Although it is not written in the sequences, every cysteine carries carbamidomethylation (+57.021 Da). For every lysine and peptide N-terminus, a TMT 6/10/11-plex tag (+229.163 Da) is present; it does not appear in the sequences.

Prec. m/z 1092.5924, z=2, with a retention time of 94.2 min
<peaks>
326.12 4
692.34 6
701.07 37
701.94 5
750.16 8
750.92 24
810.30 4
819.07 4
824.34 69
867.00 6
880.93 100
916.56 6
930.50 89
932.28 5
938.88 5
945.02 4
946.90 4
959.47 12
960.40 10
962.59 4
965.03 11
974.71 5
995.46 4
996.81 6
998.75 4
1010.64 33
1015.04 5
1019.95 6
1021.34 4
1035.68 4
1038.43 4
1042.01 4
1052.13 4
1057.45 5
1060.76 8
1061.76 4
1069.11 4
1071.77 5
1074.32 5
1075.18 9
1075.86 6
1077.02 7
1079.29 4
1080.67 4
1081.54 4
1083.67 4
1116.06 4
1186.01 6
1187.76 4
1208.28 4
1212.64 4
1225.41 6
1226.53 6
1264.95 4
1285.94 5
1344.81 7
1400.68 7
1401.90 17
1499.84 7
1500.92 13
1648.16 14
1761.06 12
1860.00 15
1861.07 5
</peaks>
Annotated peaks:
* 326.12 = y2
* 692.34 = b4-NH3
* 701.07 = b10(2+)
* 750.92 = b11(2+)
* 824.34 = b12(2+)
* 880.93 = b13(2+)
* 930.50 = b14(2+)
* 959.47 = b6
* 1038.43 = b7-H2O
* 1083.67 = parent-H2O(2+)
* 1225.41 = y10
* 1400.68 = b10
* 1499.84 = b11
Candidate: LRPLSYPQTDVFLVCF, 0.40; alternatively other, 0.60
Neutral mass: 2183.170 Da

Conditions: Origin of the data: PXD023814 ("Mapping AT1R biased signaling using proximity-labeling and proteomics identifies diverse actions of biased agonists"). Origin (species): Homo sapiens. Sample conditions: material: cells (streptavidin-enriched proximity-labeled proteins); genotype: doxycycline-inducible AT1R-APEX overexpression; extract: biotin-streptavidin enrichment; method: TMT multiplexed labeling, Orbitrap. The enzyme used for digestion was trypsin. These are CID spectra. Low-resolution MS/MS; allow 0.5 m/z on fragment masses.